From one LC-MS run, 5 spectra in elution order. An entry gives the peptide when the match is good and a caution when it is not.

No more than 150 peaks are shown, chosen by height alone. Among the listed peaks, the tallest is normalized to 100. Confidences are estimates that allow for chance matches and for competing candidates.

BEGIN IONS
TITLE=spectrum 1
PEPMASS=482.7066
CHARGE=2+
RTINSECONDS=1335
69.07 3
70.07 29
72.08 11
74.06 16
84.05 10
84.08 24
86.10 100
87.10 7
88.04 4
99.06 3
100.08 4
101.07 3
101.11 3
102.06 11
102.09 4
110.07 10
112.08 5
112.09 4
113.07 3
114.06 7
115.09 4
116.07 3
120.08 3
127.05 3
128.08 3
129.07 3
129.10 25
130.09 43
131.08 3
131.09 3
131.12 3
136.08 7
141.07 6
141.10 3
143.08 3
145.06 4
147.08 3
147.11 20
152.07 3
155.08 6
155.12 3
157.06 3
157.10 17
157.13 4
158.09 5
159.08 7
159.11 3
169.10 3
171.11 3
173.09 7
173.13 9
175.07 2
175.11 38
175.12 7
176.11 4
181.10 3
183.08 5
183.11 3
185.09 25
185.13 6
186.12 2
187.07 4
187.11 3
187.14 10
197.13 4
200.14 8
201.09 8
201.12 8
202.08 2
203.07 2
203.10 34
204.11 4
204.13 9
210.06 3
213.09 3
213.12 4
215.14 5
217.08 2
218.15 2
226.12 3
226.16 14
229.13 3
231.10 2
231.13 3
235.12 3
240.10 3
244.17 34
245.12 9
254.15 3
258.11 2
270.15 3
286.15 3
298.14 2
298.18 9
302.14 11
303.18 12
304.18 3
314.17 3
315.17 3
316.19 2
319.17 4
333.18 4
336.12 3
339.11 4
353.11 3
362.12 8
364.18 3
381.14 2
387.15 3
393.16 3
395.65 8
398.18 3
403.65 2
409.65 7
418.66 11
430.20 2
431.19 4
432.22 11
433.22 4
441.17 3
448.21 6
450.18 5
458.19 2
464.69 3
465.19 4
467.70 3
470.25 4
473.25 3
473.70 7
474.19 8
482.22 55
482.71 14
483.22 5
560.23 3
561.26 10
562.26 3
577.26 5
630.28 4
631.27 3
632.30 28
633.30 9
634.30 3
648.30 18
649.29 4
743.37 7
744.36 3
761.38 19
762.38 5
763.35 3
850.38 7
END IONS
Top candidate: EEQEDDAK as its M+1 isotope (50%)
Identified fragments: 147.11 [y1], 218.15 [y2], 333.18 [y3], 448.21 [y4], 577.26 [y5], 387.15 [b3], 129.10 [y1-H2O], 130.09 [y1-NH3], 200.14 [y2-H2O], 201.12 [y2-NH3], 315.17 [y3-H2O], 430.20 [y4-H2O], 102.06 [a1], 231.10 [a2], 84.05 [imm(E-H2O)], 84.08 [imm(K-NH3)], 88.04 [imm(D)], 101.07 [imm(Q)], 101.11 [imm(K)], 131.09 [y1-NH3 iso1]

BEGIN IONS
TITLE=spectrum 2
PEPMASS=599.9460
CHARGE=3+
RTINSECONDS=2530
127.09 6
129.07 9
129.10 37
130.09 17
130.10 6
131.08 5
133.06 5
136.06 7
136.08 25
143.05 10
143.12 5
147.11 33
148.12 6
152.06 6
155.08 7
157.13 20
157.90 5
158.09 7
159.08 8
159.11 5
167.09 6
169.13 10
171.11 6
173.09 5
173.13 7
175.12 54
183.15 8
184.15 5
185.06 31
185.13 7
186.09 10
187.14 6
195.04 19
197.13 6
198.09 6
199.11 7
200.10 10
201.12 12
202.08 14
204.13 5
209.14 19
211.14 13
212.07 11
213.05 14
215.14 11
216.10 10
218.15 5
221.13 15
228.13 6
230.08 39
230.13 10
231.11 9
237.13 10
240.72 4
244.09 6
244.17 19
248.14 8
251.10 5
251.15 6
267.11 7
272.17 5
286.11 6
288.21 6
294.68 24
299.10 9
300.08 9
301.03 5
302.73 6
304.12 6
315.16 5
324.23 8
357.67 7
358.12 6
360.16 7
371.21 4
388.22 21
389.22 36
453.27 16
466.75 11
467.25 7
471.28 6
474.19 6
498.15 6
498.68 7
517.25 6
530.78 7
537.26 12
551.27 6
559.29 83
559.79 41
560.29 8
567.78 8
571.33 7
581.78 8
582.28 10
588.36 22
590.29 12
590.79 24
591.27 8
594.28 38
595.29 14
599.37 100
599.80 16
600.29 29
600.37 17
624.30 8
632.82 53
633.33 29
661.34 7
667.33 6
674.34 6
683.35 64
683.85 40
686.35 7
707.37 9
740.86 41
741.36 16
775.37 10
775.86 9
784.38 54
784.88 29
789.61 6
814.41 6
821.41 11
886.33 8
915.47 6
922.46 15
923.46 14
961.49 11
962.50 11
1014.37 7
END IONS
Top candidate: DNSDTFGQTQDASVRR as its M+1 isotope (99%)
Backbone bonds with an ion: 9 of 15
Identified fragments: 175.12 [y1], 588.36 [y5], 294.68 [y5²⁺], 466.75 [y8²⁺], 530.78 [y9²⁺], 559.29 [y10²⁺], 632.82 [y11²⁺], 683.35 [y12²⁺], 740.86 [y13²⁺], 784.38 [y14²⁺], 230.08 [b2], 158.09 [y1-NH3], 571.33 [y5-NH3], 686.35 [y6-NH3], 814.41 [y7-NH3], 915.47 [y8-NH3], 674.34 [y12-H2O²⁺], 775.37 [y14-H2O²⁺], 775.86 [y14-NH3²⁺], 212.07 [b2-H2O], 213.05 [b2-NH3], 299.10 [b3-H2O], 300.08 [b3-NH3], 202.08 [a2], 131.08 [internal AS-CO], 159.08 [internal AS], 186.09 [internal GQ], 216.10 [internal QD-CO], 244.09 [internal QD], 467.25 [y8²⁺ iso1], 559.79 [y10²⁺ iso1], 560.29 [y10²⁺ iso2], 633.33 [y11²⁺ iso1], 683.85 [y12²⁺ iso1], 741.36 [y13²⁺ iso1], 784.88 [y14²⁺ iso1]

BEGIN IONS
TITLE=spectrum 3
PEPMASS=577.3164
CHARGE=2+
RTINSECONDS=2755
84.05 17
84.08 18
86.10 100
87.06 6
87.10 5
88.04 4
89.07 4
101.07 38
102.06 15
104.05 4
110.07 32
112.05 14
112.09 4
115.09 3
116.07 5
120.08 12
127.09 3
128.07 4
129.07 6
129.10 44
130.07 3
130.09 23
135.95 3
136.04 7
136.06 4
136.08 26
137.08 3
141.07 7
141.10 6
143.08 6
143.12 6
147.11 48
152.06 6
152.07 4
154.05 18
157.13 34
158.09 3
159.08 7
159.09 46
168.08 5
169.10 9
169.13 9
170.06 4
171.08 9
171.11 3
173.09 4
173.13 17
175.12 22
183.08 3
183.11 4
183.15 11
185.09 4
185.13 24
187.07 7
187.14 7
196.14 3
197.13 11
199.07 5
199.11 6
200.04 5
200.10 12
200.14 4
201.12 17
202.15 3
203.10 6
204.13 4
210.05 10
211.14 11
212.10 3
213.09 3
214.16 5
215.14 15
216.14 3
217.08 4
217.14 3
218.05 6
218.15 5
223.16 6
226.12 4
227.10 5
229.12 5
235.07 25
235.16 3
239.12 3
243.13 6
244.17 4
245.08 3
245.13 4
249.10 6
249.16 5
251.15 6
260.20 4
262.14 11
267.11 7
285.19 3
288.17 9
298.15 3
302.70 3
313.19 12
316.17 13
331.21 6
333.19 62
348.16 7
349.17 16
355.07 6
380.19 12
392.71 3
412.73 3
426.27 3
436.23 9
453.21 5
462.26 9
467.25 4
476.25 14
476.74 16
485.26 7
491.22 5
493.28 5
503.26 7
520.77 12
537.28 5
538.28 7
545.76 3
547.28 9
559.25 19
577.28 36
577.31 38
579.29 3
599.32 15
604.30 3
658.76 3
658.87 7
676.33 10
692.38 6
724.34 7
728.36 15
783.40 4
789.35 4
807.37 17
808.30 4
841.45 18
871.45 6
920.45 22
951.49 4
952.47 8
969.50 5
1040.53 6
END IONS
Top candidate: LAQLEHISDK (99%)
Backbone bonds with an ion: 9 of 9
Identified fragments: 147.11 [y1], 262.14 [y2], 349.17 [y3], 462.26 [y4], 599.32 [y5], 728.36 [y6], 841.45 [y7], 969.50 [y8], 485.26 [y8²⁺], 1040.53 [y9], 520.77 [y9²⁺], 185.13 [b2], 313.19 [b3], 426.27 [b4], 692.38 [b6], 129.10 [y1-H2O], 130.09 [y1-NH3], 951.49 [y8-H2O], 952.47 [y8-NH3], 476.25 [y8-H2O²⁺], 476.74 [y8-NH3²⁺], 538.28 [b5-NH3], 157.13 [a2], 380.19 [internal LEH], 493.28 [internal LEHI], 84.05 [imm(E-H2O)], 84.08 [imm(K-NH3)], 86.10 [imm(L/I)], 88.04 [imm(D)], 101.07 [imm(Q)], 102.06 [imm(E)], 110.07 [imm(H)], 87.10 [imm(L/I) iso1]

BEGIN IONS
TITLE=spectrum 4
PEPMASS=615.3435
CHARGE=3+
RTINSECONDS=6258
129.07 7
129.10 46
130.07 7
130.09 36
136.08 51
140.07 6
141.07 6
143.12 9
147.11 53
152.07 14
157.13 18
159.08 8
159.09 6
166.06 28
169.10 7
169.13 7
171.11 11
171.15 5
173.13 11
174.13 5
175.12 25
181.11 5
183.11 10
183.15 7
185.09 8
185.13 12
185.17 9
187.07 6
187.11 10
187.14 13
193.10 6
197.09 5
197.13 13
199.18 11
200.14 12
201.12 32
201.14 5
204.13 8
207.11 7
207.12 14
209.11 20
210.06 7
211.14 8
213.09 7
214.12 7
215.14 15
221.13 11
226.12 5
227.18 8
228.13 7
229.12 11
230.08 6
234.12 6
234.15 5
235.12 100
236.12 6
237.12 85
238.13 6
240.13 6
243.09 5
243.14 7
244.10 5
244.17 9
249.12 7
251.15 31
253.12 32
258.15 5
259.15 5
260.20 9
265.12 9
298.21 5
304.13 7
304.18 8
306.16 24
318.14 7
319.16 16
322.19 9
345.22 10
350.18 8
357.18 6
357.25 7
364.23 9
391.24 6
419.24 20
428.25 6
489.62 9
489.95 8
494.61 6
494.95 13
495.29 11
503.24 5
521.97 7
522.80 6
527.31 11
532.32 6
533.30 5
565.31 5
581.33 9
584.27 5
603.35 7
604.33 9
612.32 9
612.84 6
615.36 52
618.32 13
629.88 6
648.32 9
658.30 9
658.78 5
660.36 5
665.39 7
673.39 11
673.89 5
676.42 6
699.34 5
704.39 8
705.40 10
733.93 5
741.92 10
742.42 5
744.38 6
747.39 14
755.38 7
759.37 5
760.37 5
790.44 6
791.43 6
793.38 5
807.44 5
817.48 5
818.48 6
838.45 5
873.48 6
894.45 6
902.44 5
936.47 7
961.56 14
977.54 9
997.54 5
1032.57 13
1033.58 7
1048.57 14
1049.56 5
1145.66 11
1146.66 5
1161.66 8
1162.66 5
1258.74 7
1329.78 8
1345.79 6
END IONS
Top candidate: TYPH[+15.9949]AIIAGIDRYPLK (35%); TYP[+15.9949]HAIIAGIDRYPLK (5%)
Identified fragments (best match): 147.11 [y1], 260.20 [y2], 357.25 [y3], 676.42 [y5], 791.43 [y6], 961.56 [y8], 1032.57 [y9], 1145.66 [y10], 1258.74 [y11], 629.88 [y11²⁺], 1329.78 [y12], 665.39 [y12²⁺], 741.92 [y13²⁺], 494.95 [y13³⁺], 790.44 [y14²⁺], 527.31 [y14³⁺], 265.12 [b2], 699.34 [b6], 350.18 [b6²⁺], 744.38 [b13²⁺], 129.10 [y1-H2O], 130.09 [y1-NH3], 237.12 [a2], 298.21 [internal AII], 357.18 [internal AGID], 136.08 [imm(Y)], 238.13 [a2 iso1], 742.42 [y13²⁺ iso1], 1033.58 [y9 iso1], 1146.66 [y10 iso1]

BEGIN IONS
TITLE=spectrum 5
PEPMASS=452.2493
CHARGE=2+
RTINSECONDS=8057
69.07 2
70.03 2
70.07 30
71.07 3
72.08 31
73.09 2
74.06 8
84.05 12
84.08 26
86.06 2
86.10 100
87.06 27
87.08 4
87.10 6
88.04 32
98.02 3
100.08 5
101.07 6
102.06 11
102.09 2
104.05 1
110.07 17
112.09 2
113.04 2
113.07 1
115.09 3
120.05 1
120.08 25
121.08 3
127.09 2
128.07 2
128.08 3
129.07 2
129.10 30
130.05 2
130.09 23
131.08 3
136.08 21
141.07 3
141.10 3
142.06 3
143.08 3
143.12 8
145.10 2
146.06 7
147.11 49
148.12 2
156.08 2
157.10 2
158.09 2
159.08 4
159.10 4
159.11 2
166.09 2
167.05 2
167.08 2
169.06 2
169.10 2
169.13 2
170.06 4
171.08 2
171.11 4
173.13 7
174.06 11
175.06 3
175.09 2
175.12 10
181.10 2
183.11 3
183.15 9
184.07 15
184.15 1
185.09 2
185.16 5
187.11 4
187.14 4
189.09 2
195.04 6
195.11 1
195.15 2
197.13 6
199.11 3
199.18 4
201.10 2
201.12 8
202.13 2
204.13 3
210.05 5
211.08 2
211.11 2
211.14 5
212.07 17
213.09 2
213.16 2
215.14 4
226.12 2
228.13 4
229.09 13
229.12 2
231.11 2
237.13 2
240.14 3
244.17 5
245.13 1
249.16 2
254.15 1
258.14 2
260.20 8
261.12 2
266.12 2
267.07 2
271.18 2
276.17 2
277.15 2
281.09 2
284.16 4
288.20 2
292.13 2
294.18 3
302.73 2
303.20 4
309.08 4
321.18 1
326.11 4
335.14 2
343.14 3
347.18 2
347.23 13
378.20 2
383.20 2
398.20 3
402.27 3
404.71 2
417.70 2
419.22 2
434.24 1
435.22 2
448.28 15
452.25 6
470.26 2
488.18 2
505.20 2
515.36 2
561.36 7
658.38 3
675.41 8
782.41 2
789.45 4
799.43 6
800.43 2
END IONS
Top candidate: NNNLTSIK (99%)
Backbone bonds with an ion: 7 of 7
Identified fragments: 147.11 [y1], 260.20 [y2], 347.23 [y3], 448.28 [y4], 561.36 [y5], 675.41 [y6], 789.45 [y7], 229.09 [b2], 343.14 [b3], 129.10 [y1-H2O], 130.09 [y1-NH3], 658.38 [y6-NH3], 211.08 [b2-H2O], 212.07 [b2-NH3], 326.11 [b3-NH3], 87.06 [a1], 201.10 [a2], 74.06 [imm(T)], 84.08 [imm(K-NH3)], 86.10 [imm(L/I)], 87.10 [imm(L/I) iso1], 148.12 [y1 iso1]

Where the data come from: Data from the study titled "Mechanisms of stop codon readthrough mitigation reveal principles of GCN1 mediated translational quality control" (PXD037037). Organisms in this study: Caenorhabditis elegans and Homo sapiens. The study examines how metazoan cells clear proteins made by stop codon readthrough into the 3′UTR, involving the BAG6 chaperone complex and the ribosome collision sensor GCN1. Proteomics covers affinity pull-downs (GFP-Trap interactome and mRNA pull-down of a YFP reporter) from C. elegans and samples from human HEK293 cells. Cleavage enzyme: trypsin. Measured on Q Exactive HF (HCD).